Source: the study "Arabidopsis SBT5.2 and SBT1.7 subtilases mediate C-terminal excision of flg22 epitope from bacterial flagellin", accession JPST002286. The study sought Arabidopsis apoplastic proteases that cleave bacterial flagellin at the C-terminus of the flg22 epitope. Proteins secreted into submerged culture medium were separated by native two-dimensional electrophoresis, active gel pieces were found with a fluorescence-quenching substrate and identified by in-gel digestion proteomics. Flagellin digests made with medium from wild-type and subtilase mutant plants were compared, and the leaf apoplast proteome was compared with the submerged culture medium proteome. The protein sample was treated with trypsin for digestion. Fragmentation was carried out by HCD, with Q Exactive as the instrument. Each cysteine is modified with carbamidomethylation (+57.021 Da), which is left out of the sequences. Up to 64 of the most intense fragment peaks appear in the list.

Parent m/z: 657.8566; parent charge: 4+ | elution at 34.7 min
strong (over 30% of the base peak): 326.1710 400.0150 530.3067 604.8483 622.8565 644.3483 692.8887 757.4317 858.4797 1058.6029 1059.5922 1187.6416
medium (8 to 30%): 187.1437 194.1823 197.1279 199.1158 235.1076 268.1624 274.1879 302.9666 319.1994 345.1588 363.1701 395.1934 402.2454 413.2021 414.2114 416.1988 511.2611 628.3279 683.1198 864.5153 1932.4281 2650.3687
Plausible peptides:
* GASFAVADATLLGAPVESLTLNQQVR: 90%
Modified residues: none
Molecular formula: C115H190N32O38
Calculated mass: 2627.3919 Da
Cleavages seen: 9 of 25
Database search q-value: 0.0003
Fragment matches: 197.1279 int PV; 235.1076 int SF; 274.1879 y2+; 326.1710 int PVE; 345.1588 b4-H2O+; 363.1701 b4+; 402.2454 y3+; 413.2021 int PVES; 416.1988 b5-H2O+; 530.3067 y4+; 644.3483 y5+; 757.4317 y6+; 858.4797 y7+; 1058.6029 y9+; 1187.6416 y10+